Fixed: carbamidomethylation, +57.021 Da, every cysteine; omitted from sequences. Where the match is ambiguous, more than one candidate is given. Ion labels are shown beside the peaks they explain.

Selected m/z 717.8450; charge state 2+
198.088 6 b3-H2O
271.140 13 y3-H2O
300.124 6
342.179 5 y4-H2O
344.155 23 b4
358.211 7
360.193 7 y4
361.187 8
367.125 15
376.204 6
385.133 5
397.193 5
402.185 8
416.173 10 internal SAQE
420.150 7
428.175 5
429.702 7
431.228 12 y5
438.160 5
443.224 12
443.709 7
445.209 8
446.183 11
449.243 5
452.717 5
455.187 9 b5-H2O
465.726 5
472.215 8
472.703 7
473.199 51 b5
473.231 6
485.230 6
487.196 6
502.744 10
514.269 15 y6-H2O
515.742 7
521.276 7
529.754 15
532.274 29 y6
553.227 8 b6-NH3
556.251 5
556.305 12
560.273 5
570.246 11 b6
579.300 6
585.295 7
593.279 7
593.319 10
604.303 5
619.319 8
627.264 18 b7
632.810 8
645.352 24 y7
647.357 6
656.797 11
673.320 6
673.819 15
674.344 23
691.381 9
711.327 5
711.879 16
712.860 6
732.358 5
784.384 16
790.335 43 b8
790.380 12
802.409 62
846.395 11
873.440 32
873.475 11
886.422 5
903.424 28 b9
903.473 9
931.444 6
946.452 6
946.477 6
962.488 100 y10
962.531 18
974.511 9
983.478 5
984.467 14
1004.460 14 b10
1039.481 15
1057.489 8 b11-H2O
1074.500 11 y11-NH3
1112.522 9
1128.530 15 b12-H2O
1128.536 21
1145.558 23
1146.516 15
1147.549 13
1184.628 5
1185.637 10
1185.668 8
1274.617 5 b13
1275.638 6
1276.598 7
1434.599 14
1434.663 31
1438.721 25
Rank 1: GSAQEPGYLTAAQAA 0.99
Mods: none | Chemical formula: C61H95N17O23 | Calculated monoisotopic mass: 1433.6787 Da | Bonds covered: 9 of 14 | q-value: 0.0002 | Protein's organism: Caulobacter vibrioides | Measured neutral mass: 1433.675 Da | Cleavage: one end was not made by the enzyme | Order not fixed by the main ion series: G1-Q4, A12-Q13

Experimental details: The sample originates from Caulobacter vibrioides NA1000. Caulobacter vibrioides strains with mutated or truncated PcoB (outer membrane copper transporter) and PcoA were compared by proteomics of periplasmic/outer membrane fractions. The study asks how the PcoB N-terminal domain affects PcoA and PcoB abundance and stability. Sample details: strain: NA1000; medium: PYE. Digestion: trypsin. Spectra from timsTOF Pro.